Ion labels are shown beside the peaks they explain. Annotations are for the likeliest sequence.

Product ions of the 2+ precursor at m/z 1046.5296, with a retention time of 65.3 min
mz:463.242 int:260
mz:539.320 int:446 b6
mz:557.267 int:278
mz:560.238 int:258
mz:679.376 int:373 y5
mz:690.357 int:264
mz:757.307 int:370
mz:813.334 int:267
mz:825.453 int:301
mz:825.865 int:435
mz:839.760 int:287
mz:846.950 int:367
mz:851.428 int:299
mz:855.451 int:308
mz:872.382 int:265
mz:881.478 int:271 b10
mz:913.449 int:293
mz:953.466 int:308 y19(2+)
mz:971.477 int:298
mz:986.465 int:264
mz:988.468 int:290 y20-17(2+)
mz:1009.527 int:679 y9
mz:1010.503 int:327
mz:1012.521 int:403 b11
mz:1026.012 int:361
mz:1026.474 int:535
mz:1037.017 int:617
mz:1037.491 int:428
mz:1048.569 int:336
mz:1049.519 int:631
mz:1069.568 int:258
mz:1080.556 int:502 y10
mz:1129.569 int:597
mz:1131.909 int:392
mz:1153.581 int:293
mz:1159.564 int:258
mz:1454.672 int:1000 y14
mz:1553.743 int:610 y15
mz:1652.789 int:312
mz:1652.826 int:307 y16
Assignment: VSGPVVVADGMAGAAMYELVR
Probability correct: 0.90
Alternative assignments: n/a
Modified residues: none
Calculated mass: 2091.0493 Da
Precursor error: -2.2 ppm
Intensity explained: 34%
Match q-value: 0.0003
Order taken from the database: V1-S2, G3-V5, A8-G10, G13-M16, Y17-R21

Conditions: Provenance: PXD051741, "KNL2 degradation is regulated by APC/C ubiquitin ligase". Sample species: Arabidopsis thaliana. Sample conditions: extract: IgG bead affinity purification, in-gel tryptic digest. Proteolysis was carried out with trypsin. Instrument for these spectra: maXis.